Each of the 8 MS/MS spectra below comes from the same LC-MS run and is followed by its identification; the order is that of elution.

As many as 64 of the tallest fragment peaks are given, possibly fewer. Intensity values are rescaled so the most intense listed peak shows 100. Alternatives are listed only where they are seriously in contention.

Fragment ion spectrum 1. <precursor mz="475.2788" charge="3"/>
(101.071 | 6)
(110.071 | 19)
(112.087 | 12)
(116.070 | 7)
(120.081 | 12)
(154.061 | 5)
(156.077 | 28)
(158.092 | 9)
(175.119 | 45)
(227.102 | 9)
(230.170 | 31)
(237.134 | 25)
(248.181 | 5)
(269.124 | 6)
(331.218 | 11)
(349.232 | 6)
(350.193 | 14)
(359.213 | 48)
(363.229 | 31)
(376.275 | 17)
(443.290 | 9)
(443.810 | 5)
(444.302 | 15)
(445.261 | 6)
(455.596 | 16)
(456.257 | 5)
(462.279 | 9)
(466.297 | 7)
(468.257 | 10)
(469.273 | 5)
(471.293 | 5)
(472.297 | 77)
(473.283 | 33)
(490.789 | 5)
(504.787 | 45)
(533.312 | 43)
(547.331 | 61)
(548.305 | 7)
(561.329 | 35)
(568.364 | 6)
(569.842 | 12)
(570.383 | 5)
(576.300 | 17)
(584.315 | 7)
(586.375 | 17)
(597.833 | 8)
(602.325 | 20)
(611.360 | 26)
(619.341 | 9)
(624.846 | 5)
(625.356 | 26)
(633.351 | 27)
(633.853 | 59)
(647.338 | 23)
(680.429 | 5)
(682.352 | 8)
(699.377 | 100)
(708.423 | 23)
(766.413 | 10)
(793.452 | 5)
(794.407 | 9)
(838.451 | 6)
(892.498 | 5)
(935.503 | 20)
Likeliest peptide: (tmt)-ELPRPEGLQR
Estimated probability: 0.99
PTMs: a TMT 6/10/11-plex tag on the N-terminus
Share of listed intensity explained: 58%
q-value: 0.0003
Organism: Felis catus
Fragment assignments: 101.071 (Imm-Q) | 112.087 (Imm-R-NH3) | 158.092 (y1-NH3) | 175.119 (y1) | 227.102 (int(PE)) | 230.170 (cleaved tag) | 331.218 (a1) | 350.193 (y6++) | 359.213 (b1) | 363.229 (b4++) | 444.302 (a2) | 456.257 (y4-NH3) | 468.257 (y8-NH3++) | 469.273 (prec-H2O+++) | 472.297 (b2) | 473.283 (y4) | 504.787 (b7++) | 533.312 (y9++) | 561.329 (b8++) | 584.315 (y5-H2O) | 602.325 (y5) | 625.356 (b9++) | 682.352 (y6-NH3) | 699.377 (y6) | 708.423 (b4-NH3) | 838.451 (y7-NH3) | 935.503 (y8-NH3)

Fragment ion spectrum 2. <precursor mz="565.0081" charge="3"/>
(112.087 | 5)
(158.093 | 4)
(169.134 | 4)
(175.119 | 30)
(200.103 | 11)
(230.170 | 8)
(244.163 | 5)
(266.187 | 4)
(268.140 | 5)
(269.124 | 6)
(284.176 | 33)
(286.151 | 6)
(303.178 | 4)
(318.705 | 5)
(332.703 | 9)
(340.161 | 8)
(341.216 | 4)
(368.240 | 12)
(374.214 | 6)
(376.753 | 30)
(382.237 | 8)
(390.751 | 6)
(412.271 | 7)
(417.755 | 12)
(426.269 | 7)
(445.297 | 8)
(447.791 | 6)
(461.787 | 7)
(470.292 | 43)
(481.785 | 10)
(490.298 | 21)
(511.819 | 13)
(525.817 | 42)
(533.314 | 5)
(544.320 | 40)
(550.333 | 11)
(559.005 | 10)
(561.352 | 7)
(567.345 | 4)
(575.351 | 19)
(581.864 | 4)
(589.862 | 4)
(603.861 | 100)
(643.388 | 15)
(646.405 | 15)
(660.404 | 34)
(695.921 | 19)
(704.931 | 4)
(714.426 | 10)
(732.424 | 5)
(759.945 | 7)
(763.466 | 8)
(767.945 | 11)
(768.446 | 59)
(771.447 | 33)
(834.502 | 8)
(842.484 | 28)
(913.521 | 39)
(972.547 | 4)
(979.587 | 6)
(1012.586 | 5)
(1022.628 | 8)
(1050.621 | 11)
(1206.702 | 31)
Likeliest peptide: (tmt)-TRPPVAAGAVGLAQR
Estimated probability: 0.99
PTMs: a TMT 6/10/11-plex tag on the N-terminus
Share of listed intensity explained: 72%
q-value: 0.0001
Organism: Felis catus
Fragment assignments: 112.087 (Imm-R-NH3) | 158.093 (y1-NH3) | 175.119 (y1) | 200.103 (int(AQ)) | 230.170 (cleaved tag) | 244.163 (b2++) | 284.176 (b3-NH3++) | 286.151 (y2-NH3) | 303.178 (y2) | 332.703 (b4-NH3++) | 341.216 (b4++) | 374.214 (y3) | 382.237 (b5-NH3++) | 390.751 (b5++) | 417.755 (b6-NH3++) | 426.269 (b6++) | 461.787 (b7++) | 470.292 (b2-NH3) | 481.785 (b8-NH3++) | 490.298 (b8++) | 525.817 (b9++) | 544.320 (y5) | 559.005 (prec-H2O+++) | 567.345 (b3-NH3) | 575.351 (b10++) | 603.861 (b11++) | 643.388 (y6) | 660.404 (b12++) | 695.921 (b13++) | 714.426 (y7) | 759.945 (b14++) | 763.466 (b5-NH3) | 771.447 (y8) | 834.502 (b6-NH3) | 842.484 (y9) | 913.521 (y10) | 979.587 (b8) | 1012.586 (y11) | 1022.628 (a9) | 1050.621 (b9)

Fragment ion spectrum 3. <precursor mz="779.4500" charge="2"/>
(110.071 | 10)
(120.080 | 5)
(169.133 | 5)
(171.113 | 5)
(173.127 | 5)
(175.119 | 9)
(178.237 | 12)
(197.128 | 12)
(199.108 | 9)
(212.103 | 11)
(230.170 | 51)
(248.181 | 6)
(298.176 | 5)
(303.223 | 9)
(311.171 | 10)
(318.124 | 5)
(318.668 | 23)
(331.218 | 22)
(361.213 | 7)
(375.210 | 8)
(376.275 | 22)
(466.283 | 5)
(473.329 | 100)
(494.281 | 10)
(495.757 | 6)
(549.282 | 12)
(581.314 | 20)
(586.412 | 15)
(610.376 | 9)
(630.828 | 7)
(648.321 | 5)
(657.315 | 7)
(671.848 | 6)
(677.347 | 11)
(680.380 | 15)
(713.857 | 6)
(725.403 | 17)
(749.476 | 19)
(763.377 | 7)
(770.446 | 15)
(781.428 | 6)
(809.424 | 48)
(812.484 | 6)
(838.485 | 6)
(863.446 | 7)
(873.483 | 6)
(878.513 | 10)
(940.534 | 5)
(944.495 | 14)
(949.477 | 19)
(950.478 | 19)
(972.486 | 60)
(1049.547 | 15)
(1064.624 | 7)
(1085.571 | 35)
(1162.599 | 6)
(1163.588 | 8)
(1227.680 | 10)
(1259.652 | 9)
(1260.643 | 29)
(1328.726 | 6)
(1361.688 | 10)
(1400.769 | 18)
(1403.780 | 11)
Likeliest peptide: (tmt)-TYSVEYLPK(tmt)
Estimated probability: 0.99
PTMs: a TMT 6/10/11-plex tag on the N-terminus and a TMT 6/10/11-plex tag on K9
Share of listed intensity explained: 54%
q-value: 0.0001
Organism: Felis catus
Fragment assignments: 230.170 (cleaved tag) | 303.223 (a1) | 331.218 (b1) | 376.275 (y1) | 466.283 (a2) | 473.329 (y2) | 494.281 (b2) | 581.314 (b3) | 586.412 (y3) | 680.380 (b4) | 749.476 (y4) | 770.446 (prec-H2O++) | 781.428 (a5) | 809.424 (b5) | 878.513 (y5) | 944.495 (a6) | 972.486 (b6) | 1064.624 (y7) | 1085.571 (b7) | 1227.680 (y8)

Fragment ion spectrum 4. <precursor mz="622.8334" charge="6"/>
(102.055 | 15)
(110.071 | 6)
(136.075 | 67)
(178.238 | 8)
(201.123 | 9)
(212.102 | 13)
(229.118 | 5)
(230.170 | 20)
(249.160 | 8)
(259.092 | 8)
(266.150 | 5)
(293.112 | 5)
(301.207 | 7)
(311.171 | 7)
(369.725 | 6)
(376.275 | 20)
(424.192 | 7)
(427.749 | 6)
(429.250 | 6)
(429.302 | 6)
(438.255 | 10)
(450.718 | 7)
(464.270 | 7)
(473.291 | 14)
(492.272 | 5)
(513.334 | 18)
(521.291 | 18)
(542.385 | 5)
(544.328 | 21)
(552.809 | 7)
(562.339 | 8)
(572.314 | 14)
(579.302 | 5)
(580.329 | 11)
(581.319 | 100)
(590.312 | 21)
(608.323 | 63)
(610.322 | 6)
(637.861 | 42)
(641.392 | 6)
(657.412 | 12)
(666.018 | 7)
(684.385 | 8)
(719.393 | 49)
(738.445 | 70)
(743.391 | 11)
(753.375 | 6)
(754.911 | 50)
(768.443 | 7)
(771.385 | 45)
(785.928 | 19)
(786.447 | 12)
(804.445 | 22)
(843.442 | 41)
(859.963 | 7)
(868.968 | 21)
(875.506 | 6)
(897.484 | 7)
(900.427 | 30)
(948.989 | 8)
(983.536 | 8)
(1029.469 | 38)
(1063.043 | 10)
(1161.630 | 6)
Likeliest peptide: (tmt)-AYGSYEELAK(tmt)DPNVEVAYIGTQHPQHK(tmt)
Estimated probability: 0.99
PTMs: a TMT 6/10/11-plex tag on the N-terminus, a TMT 6/10/11-plex tag on K10 and a TMT 6/10/11-plex tag on K27
Share of listed intensity explained: 91%
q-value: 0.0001
Organism: Felis catus
Fragment assignments: 102.055 (Imm-E) | 110.071 (Imm-H) | 136.075 (Imm-Y) | 201.123 (int(VE-CO)) | 212.102 (int(PN)) | 229.118 (int(VE)) | 230.170 (cleaved tag) | 259.092 (int(EE)) | 293.112 (int(YE)) | 301.207 (b1) | 311.171 (int(PNV)) | 369.725 (y4++) | 376.275 (y1) | 424.192 (int(GTQH)) | 429.302 (int(AK(tmt))) | 438.255 (y5++) | 464.270 (b2) | 473.291 (int(K(tmt)D)) | 513.334 (y2) | 521.291 (b3) | 542.385 (int(LAK(tmt))) | 544.328 (int(AK(tmt)D)) | 552.809 (y7++) | 572.314 (y8-H2O++) | 580.329 (a4) | 581.319 (y8++) | 590.312 (b4-H2O) | 608.323 (b4) | 610.322 (int(PNVEVA)) | 637.861 (y9++) | 641.392 (y3) | 657.412 (int(LAK(tmt)D)) | 684.385 (int(K(tmt)DPN)) | 719.393 (y10++) | 738.445 (y4) | 743.391 (a5) | 753.375 (b5-H2O) | 754.911 (y11++) | 771.385 (b5) | 785.928 (b10++) | 804.445 (y12++) | 843.442 (b11++) | 859.963 (y13-H2O++) | 868.968 (y13++) | 875.506 (y5) | 900.427 (b6) | 948.989 (b13++) | 1029.469 (b7) | 1063.043 (b15++) | 1161.630 (y8)

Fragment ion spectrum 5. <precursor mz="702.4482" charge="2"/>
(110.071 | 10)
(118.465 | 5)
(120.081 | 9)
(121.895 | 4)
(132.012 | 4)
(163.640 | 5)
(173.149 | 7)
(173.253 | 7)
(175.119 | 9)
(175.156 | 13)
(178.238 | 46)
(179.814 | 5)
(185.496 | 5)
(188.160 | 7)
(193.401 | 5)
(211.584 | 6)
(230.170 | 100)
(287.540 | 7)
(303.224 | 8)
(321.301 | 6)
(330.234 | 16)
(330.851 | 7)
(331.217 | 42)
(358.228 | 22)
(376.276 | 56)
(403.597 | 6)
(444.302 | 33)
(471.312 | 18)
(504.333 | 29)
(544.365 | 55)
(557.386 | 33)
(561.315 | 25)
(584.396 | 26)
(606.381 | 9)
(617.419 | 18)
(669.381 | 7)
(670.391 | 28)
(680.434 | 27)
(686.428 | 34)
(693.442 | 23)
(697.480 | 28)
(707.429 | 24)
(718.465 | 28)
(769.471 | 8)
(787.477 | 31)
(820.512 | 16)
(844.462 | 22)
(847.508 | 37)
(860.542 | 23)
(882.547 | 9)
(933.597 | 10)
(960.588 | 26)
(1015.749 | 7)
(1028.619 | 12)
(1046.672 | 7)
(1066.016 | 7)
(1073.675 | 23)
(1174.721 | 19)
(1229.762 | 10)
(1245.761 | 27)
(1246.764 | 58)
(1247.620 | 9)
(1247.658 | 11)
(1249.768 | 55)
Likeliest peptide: (tmt)-TLLETLQK(tmt)
Estimated probability: 0.99
PTMs: a TMT 6/10/11-plex tag on the N-terminus and a TMT 6/10/11-plex tag on K8
Share of listed intensity explained: 42%
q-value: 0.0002
Organism: Felis catus
Fragment assignments: 230.170 (cleaved tag) | 303.224 (a1) | 331.217 (b1) | 376.276 (y1) | 444.302 (b2) | 504.333 (y2) | 557.386 (b3) | 617.419 (y3) | 686.428 (b4) | 693.442 (prec-H2O++) | 718.465 (y4) | 769.471 (b5-H2O) | 787.477 (b5) | 847.508 (y5) | 882.547 (b6-H2O) | 960.588 (y6) | 1028.619 (b7) | 1073.675 (y7)

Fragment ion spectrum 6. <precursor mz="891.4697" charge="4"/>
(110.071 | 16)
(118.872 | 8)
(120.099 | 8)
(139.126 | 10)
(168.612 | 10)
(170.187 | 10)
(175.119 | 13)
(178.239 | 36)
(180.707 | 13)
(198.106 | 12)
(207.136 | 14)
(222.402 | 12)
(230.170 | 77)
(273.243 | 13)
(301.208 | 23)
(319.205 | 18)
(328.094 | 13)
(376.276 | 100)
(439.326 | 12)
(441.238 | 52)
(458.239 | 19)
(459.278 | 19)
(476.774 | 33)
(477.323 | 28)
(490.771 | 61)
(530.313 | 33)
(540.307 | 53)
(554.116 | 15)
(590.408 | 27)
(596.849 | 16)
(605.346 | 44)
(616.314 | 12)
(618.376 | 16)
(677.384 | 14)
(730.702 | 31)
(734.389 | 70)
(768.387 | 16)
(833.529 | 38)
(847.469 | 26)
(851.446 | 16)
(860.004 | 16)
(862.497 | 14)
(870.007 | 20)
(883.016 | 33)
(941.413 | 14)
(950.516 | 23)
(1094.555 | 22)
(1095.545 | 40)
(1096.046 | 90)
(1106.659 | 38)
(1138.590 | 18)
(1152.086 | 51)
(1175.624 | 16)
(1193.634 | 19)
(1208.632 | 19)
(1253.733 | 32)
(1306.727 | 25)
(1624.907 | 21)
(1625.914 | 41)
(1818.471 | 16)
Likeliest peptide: (tmt)-LQGHTDVVISTAC(cam)HPTENIIASAALENDK(tmt)
Estimated probability: 0.90
PTMs: a TMT 6/10/11-plex tag on the N-terminus, carbamidomethylation on C13 and a TMT 6/10/11-plex tag on K29
Share of listed intensity explained: 47%
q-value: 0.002
Organism: Felis catus
Fragment assignments: 110.071 (Imm-H) | 230.170 (cleaved tag) | 376.276 (y1) | 441.238 (b6++) | 490.771 (b7++) | 540.307 (b8++) | 596.849 (b9++) | 605.346 (y3) | 730.702 (b18+++) | 734.389 (y4) | 768.387 (b19+++) | 847.469 (y5) | 1095.545 (b18++) | 1096.046 (b18++ isotope) | 1152.086 (b19++) | 1208.632 (b20++)

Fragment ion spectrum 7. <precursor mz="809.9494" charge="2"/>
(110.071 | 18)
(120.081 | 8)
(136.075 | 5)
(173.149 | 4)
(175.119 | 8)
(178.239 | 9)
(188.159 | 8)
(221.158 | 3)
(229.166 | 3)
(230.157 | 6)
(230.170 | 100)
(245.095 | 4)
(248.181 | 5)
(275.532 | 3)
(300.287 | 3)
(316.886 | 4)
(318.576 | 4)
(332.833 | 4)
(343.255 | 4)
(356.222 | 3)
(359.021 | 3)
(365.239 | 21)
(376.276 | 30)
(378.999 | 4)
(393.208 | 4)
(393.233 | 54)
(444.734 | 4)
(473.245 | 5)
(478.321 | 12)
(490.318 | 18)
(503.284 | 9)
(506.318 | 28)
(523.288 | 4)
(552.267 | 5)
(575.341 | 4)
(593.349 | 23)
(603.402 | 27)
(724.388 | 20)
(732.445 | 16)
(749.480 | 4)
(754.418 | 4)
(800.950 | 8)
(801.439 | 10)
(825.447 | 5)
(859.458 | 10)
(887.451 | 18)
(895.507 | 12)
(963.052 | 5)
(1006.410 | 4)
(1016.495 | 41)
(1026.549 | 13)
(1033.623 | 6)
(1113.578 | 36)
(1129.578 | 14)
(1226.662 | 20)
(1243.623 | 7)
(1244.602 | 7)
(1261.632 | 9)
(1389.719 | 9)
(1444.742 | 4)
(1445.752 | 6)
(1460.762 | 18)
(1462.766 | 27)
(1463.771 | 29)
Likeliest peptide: (tmt)-YISMYELNK(tmt)
Estimated probability: 0.99
PTMs: a TMT 6/10/11-plex tag on the N-terminus and a TMT 6/10/11-plex tag on K9
Share of listed intensity explained: 66%
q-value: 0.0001
Organism: Felis catus
Fragment assignments: 136.075 (Imm-Y) | 230.170 (cleaved tag) | 365.239 (a1) | 376.276 (y1) | 393.233 (b1) | 478.321 (a2) | 490.318 (y2) | 506.318 (b2) | 575.341 (b3-H2O) | 593.349 (b3) | 603.402 (y3) | 724.388 (b4) | 732.445 (y4) | 800.950 (prec-H2O++) | 801.439 (prec-NH3++) | 859.458 (a5) | 887.451 (b5) | 895.507 (y5) | 1016.495 (b6) | 1026.549 (y6) | 1113.578 (y7) | 1129.578 (b7) | 1226.662 (y8) | 1243.623 (b8)

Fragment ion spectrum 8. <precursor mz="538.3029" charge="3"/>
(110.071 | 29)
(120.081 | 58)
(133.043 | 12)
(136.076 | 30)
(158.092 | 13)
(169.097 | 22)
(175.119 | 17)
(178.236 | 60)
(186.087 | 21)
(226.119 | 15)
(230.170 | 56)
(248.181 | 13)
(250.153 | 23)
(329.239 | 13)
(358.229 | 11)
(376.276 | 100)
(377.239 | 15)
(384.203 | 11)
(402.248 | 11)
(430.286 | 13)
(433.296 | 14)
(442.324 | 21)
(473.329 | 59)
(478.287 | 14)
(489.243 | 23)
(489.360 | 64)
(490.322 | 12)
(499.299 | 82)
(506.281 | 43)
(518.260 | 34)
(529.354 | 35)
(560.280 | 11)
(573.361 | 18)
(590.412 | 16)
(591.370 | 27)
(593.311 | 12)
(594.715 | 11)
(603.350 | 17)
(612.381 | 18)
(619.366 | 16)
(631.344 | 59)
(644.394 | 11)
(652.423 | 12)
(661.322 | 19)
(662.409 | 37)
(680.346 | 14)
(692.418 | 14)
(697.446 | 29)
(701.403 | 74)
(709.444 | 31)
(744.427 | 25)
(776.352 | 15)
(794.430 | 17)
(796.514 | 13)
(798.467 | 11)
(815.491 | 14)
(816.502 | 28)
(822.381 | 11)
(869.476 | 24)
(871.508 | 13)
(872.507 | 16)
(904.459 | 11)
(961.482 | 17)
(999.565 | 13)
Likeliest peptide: (tmt)-AGC(cam)ILC(cam)GYLK(tmt)
Estimated probability: 0.99
PTMs: a TMT 6/10/11-plex tag on the N-terminus, carbamidomethylation on C3, carbamidomethylation on C6 and a TMT 6/10/11-plex tag on K10
Share of listed intensity explained: 32%
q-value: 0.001
Organism: Felis catus
Fragment assignments: 133.043 (Imm-C(cam)) | 136.076 (Imm-Y) | 230.170 (cleaved tag) | 358.229 (b2) | 376.276 (y1) | 489.360 (y2) | 518.260 (b3) | 603.350 (a4) | 631.344 (b4) | 652.423 (y3) | 692.418 (y4-NH3) | 709.444 (y4) | 744.427 (b5) | 869.476 (y5) | 904.459 (b6) | 961.482 (b7)

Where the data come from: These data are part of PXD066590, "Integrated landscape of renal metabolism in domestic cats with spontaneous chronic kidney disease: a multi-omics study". Biological source: Felis catus. Sample conditions: material: kidney medulla. Protease used: trypsin. Note that the instrument was Orbitrap Fusion Lumos.